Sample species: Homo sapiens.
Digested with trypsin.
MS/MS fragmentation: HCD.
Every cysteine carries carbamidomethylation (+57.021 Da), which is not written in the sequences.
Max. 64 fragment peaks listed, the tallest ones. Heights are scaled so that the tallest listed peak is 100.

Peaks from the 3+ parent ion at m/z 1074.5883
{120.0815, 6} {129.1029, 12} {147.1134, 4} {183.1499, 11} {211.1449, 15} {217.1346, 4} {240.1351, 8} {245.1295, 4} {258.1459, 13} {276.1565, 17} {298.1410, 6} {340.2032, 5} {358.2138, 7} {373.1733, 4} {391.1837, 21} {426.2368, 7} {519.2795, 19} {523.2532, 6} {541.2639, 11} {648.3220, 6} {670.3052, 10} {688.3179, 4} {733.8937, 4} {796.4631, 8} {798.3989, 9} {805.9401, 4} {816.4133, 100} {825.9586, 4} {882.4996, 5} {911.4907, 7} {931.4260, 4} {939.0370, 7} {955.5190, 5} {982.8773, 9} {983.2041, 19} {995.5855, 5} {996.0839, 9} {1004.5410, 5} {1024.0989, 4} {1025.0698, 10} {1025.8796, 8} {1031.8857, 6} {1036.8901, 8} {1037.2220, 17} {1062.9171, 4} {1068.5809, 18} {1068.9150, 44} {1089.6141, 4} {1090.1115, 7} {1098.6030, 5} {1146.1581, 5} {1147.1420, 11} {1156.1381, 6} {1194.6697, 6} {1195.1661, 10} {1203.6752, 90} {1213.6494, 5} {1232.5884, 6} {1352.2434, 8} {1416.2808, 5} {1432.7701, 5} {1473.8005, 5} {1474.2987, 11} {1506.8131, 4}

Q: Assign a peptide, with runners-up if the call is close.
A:
1. LPFPIIDDRNRELAILLGMLDPAEKDEK | 99%

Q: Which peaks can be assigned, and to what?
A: 120.0815 -> imm(F); 129.1029 -> y1-H2O; 147.1134 -> y1; 183.1499 -> a2; 211.1449 -> b2; 217.1346 -> PF-CO internal; 245.1295 -> PF internal; 258.1459 -> y2-H2O; 276.1565 -> y2; 298.1410 -> PAE internal; 340.2032 -> b3-H2O; 358.2138 -> b3; 373.1733 -> y3-H2O; 391.1837 -> y3; 426.2368 -> PAEK internal; 519.2795 -> y4; 541.2639 -> PAEKD internal; 648.3220 -> y5; 670.3052 -> PAEKDE internal; 733.8937 -> b12++; 796.4631 -> b7; 798.3989 -> y7-H2O; 816.4133 -> y7; 825.9586 -> b14++; 882.4996 -> b15++; 911.4907 -> b8; 939.0370 -> b16++; 955.5190 -> y25+++; 995.5855 -> b17++; 996.0839 -> b17++ iso1; 1004.5410 -> y26+++; 1024.0989 -> b18++; 1036.8901 -> y27+++; 1037.2220 -> y27+++ iso1; 1068.5809 -> precursor-H2O+++; 1068.9150 -> precursor-NH3+++; 1089.6141 -> b19++; 1090.1115 -> b19++ iso1; 1146.1581 -> b20++; 1156.1381 -> y20++; 1194.6697 -> b21-H2O++; 1195.1661 -> b21-NH3++; 1203.6752 -> b21++; 1213.6494 -> y21++; 1232.5884 -> y11; 1352.2434 -> b24++; 1416.2808 -> b25++; 1432.7701 -> y25++; 1473.8005 -> b26++; 1474.2987 -> b26++ iso1